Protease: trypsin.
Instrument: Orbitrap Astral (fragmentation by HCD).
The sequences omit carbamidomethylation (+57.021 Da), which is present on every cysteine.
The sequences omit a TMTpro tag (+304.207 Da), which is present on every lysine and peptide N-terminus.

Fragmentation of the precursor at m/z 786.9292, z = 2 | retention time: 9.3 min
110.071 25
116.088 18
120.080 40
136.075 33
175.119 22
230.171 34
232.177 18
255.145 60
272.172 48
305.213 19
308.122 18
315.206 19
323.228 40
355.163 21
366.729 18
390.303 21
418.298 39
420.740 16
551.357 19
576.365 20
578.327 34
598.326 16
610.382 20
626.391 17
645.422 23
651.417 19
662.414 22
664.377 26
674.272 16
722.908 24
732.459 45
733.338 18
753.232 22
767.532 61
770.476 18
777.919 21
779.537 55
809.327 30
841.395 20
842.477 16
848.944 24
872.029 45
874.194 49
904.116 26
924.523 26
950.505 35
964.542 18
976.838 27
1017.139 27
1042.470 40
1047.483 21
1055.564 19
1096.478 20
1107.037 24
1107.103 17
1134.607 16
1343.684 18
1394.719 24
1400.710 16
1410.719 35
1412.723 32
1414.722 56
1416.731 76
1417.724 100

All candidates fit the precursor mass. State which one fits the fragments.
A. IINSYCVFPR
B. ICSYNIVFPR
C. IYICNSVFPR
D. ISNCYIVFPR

Which one? A, IINSYCVFPR. b and y ions matched: 8 for A, 5 for B, 4 for C and 4 for D.

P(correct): 99%
Assigned peaks:
  255.15 y(2)-NH3+
  272.17 y(2)+
  732.46 b(4)+
  120.08 imm. F
  1042.47 y(8)+
  418.30 b(1)+
  136.08 imm. Y
  645.42 b(3)+
  175.12 y(1)+
  390.30 a(1)+
  777.92 p-H2O++
  841.40 y(6)+
  1055.56 b(6)+
  305.21 tag ion